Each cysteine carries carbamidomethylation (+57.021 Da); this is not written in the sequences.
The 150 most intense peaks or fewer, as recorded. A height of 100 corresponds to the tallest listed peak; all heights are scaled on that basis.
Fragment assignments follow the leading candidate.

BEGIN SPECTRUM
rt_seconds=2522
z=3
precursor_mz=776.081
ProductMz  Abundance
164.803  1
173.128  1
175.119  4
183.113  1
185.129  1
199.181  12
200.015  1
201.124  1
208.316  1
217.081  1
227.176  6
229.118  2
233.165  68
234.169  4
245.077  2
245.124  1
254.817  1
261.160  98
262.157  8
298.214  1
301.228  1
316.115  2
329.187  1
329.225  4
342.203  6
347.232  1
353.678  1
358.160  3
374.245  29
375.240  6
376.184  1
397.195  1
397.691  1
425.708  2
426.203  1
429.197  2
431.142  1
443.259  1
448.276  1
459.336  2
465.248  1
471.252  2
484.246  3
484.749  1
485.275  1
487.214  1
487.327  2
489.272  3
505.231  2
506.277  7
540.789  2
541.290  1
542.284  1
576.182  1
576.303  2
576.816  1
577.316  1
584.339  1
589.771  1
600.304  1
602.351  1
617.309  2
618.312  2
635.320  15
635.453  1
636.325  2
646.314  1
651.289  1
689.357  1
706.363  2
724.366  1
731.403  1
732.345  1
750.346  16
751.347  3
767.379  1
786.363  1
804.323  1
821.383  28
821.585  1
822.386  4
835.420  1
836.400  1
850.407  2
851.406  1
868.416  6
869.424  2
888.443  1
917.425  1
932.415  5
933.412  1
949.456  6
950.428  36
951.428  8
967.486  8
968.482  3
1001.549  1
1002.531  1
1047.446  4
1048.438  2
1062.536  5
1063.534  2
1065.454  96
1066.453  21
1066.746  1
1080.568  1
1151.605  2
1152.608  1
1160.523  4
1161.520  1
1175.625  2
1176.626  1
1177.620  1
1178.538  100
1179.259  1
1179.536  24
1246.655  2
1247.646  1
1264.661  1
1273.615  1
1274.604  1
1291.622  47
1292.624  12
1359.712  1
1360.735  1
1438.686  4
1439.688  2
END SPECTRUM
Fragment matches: 329.23 y3-18, 347.23 y3, 397.20 b8-18^2+, 425.71 b9-18^2+, 448.28 y4, 465.25 b4, 484.25 b10^2+, 484.75 b10^2+ iso1, 540.79 b11^2+, 541.29 b11^2+ iso1, 576.30 b12^2+, 577.32 y5, 635.32 b6-18, 636.33 b6-18 iso1, 706.36 y6, 724.37 b7, 850.41 b9-18, 851.41 b9-18 iso1, 868.42 b9, 869.42 b9 iso1, 932.42 y8-17, 933.41 y8-17 iso1, 949.46 y8, 967.49 b10, 968.48 b10 iso1, 1062.54 y9, 1063.53 y9 iso1, 1080.57 b11, 1151.61 b12, 1152.61 b12 iso1, 1175.63 y10, 1176.63 y10 iso1, 1177.62 y10 iso2, 1246.66 y11
Possible identities:
#1 HDIVTSASGVIALLNEEETSLK: 90%
PTMs: none | Elemental formula: C100H168N26O37 | Intensity explained: 11% | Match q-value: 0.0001
Likely interfering peptide: LFILDEADEMLSR/2 at m/z 776.39, with 175.12 y1, 261.16 b2, 374.25 b3, 487.33 b4, 506.28 y4, 731.40 b6, 750.35 y6, 821.38 y7, 950.43 y8, 1065.45 y9, 1178.54 y10, 1291.62 y11, 1438.69 y12

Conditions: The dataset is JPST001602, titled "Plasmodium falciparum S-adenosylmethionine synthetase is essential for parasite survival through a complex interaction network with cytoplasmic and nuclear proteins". Sample conditions: organism: Plasmodium falciparum; strain: NF54; extract: streptavidin pull-down of biotinylated proteins; method: nanoLC-MS/MS Orbitrap Exploris 480 DDA positive mode. The peptides come from proteins digested with trypsin. The technique used to fragment the peptides was HCD.